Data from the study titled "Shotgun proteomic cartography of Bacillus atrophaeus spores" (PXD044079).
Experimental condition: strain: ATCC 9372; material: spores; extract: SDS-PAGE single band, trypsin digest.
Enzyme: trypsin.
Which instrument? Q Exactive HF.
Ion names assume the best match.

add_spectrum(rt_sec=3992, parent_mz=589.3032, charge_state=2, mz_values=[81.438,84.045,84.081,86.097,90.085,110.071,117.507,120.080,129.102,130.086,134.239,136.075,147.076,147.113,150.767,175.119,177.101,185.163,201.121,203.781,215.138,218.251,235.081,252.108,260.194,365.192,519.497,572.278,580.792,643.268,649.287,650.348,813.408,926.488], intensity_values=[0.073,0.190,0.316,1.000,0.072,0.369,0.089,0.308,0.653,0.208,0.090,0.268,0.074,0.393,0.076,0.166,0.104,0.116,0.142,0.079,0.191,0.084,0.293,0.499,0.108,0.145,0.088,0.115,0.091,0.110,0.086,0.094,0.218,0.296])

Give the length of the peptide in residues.
9 amino acid residues.

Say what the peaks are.
147.11 (y1); 260.19 (y2); 650.35 (y5); 813.41 (y6); 926.49 (y7); 252.11 (b2); 365.19 (b3); 129.10 (y1-H2O); 130.09 (y1-NH3); 235.08 (b2-NH3); 580.79 (parent-NH3²⁺); 84.05 (imm Q-NH3); 84.08 (imm K-NH3); 86.10 (imm L/I); 110.07 (imm H); 120.08 (imm F); 136.08 (imm Y)

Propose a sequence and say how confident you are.
NHLYDFQLK
Confidence in the match: probable

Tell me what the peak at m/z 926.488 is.
The ion observed at m/z 926.488 is y7. It represents the last 7 residues (LYDFQLK), charge 1+.

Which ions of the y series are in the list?
y1, y2, y5, y6 and y7.